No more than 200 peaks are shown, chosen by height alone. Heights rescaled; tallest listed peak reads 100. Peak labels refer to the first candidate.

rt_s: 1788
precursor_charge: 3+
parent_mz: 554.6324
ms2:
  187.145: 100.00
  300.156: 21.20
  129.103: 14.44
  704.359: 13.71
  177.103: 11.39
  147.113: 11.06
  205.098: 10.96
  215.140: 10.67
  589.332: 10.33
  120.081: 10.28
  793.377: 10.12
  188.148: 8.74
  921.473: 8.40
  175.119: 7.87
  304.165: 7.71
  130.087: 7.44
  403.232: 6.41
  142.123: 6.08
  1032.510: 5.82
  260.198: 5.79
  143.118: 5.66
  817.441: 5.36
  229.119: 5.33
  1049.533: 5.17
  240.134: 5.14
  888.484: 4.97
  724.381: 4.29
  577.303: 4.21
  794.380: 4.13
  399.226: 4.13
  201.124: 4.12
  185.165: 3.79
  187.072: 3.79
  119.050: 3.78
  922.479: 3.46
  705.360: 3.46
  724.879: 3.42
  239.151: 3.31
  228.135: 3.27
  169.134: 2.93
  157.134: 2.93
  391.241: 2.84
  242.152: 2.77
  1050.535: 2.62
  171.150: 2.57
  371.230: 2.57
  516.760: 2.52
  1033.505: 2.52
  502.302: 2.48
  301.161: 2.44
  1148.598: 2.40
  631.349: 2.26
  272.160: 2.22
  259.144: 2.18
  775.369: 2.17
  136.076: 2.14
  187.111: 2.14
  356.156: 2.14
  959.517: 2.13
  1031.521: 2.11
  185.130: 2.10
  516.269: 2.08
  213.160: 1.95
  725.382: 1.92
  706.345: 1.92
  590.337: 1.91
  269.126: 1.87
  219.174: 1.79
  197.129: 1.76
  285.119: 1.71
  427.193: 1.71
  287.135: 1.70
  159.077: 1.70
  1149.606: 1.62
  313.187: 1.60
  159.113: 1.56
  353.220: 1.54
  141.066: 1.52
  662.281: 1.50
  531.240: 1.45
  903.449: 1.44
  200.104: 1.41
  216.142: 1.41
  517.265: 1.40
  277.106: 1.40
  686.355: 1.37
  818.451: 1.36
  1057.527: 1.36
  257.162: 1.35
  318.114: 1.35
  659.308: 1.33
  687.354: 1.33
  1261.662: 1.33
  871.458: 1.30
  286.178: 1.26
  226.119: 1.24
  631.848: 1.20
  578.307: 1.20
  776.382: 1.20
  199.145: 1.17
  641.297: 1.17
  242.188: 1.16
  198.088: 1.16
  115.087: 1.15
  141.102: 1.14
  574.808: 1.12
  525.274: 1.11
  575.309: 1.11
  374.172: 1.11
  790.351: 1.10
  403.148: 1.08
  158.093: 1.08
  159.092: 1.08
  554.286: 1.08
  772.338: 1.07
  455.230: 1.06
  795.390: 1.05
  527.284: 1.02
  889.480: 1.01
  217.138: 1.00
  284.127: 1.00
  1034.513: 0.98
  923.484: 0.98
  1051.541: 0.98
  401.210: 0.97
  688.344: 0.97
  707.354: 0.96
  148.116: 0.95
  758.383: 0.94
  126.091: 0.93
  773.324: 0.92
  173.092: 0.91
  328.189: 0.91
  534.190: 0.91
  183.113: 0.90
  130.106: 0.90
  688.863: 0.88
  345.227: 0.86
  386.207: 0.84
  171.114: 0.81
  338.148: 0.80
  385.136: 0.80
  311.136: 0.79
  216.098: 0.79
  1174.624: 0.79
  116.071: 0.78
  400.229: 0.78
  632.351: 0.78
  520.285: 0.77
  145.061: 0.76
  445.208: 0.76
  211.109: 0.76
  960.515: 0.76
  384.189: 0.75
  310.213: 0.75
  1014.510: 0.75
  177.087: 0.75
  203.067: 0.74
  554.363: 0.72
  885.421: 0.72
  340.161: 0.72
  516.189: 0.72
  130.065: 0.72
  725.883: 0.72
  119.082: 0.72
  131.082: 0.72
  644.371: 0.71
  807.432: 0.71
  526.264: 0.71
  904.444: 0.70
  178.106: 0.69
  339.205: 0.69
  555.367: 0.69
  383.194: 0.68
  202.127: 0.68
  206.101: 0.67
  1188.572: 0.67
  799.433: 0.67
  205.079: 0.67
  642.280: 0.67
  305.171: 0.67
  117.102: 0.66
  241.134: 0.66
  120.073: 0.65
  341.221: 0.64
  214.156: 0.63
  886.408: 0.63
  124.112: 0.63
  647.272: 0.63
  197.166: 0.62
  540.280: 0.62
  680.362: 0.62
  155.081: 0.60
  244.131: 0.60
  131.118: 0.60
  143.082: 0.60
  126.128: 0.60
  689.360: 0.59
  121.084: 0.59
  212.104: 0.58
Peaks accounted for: 187.15 -> a2, 300.16 -> IAD internal, 129.10 -> y1-H2O, 147.11 -> y1, 215.14 -> b2, 793.38 -> y7, 188.15 -> a2 iso1, 921.47 -> y8, 130.09 -> y1-NH3, 1032.51 -> y9-NH3, 260.20 -> y2, 229.12 -> DL internal, 1049.53 -> y9, 724.38 -> y13++, 577.30 -> y5, 794.38 -> y7 iso1, 399.23 -> ADLV internal, 201.12 -> DL-CO internal, 185.17 -> LV-CO internal, 187.07 -> AD internal, 922.48 -> y8 iso1, 724.88 -> y13++ iso1, 228.14 -> VQ internal, 157.13 -> IA-CO internal, 391.24 -> y3, 1050.54 -> y9 iso1, 516.76 -> y9-NH3++, 1033.51 -> y9-NH3 iso1, 301.16 -> IAD internal iso1, 1148.60 -> y10, 631.35 -> y11++, 775.37 -> y7-H2O, 1031.52 -> y9-H2O, 185.13 -> IA internal, 516.27 -> y9-H2O++, 213.16 -> LV internal, 725.38 -> y13++ iso2, 706.35 -> y6, 197.13 -> b2-H2O, 159.08 -> AD-CO internal, 1149.61 -> y10 iso1, 216.14 -> b2 iso1, 517.27 -> y9-NH3++ iso1, 257.16 -> QK internal, 318.11 -> GEM internal, 286.18 -> b3, 631.85 -> y11++ iso1, 578.31 -> y5 iso1, 242.19 -> y2-H2O, 574.81 -> y10++, 525.27 -> y9++, 575.31 -> y10++ iso1, 403.15 -> SEGE internal, 795.39 -> y7 iso2, 1034.51 -> y9-NH3 iso2, 923.48 -> y8 iso2, 1051.54 -> y9 iso2, 401.21 -> b4, 688.34 -> y6-H2O, 707.35 -> y6 iso1, 148.12 -> y1 iso1, 758.38 -> b14++, 328.19 -> DLV internal, 130.11 -> y1-H2O iso1, 688.86 -> y12++, 400.23 -> ADLV internal iso1, 632.35 -> y11++ iso2, 520.29 -> y4, 725.88 -> y13++ iso3, 383.19 -> b4-H2O, 202.13 -> DL-CO internal iso1, 341.22 -> LVQ internal, 689.36 -> y12++ iso1
First choice: TIADLVQKSEGEMLK, confident, 99%
Molecular formula: C71H124N18O25S
Calculated monoisotopic mass: 1660.8706 Da
Intensity explained: 58%
Cleavages seen: 13 of 14
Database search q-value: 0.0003

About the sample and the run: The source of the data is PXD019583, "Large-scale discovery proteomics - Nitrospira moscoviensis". Source species: Nitrospira moscoviensis. Sample conditions: strain: M-1; genome: NZ_CP011801.1; material: cells; medium: NOB mineral salts medium with nitrite; setting: membrane bioreactor, steady state; extract: membrane protein fraction (DDM solubilised). Enzyme used for proteolysis: trypsin. Measured on Q Exactive.